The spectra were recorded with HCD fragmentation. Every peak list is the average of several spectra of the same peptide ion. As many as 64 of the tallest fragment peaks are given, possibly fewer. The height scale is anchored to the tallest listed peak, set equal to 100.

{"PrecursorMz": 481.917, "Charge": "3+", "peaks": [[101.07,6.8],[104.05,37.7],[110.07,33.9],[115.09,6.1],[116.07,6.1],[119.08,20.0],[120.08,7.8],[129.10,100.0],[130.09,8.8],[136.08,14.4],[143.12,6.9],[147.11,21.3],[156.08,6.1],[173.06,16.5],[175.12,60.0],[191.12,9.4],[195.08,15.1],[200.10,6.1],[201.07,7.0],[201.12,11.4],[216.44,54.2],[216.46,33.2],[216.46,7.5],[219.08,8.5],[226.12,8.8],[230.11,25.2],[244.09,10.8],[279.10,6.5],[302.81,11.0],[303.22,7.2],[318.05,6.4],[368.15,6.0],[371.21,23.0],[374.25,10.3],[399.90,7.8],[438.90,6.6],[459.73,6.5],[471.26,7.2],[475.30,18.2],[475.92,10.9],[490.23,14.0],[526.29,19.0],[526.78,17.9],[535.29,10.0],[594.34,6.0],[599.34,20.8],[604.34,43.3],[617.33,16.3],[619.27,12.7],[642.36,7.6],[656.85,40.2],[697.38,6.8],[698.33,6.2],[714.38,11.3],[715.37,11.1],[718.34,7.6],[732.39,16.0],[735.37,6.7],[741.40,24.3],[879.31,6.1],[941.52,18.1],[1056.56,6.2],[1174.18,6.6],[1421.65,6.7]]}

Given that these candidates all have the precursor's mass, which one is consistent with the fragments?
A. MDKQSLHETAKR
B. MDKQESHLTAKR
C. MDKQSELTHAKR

A; MDKQSLHETAKR. Matched b and y fragment ions: 12 for A, 9 for B and 8 for C.

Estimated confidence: almost certain
Peak annotations: 175.12 y1+ | 303.22 y2+ | 374.25 y3+ | 475.30 y4+ | 604.34 y5+ | 741.40 y6+ | 371.21 y6++ | 941.52 y8+ | 471.26 y8++ | 535.29 y9++ | 599.34 y10++ | 399.90 y10+++ | 656.85 y11++ | 526.29 y9-H2O++ | 526.78 y9-NH3++ | 219.08 a2+ | 475.92 prec-H2O+++ | 201.12 internal SL | 368.15 internal HET | 101.07 immonium Q | 104.05 immonium M | 110.07 immonium H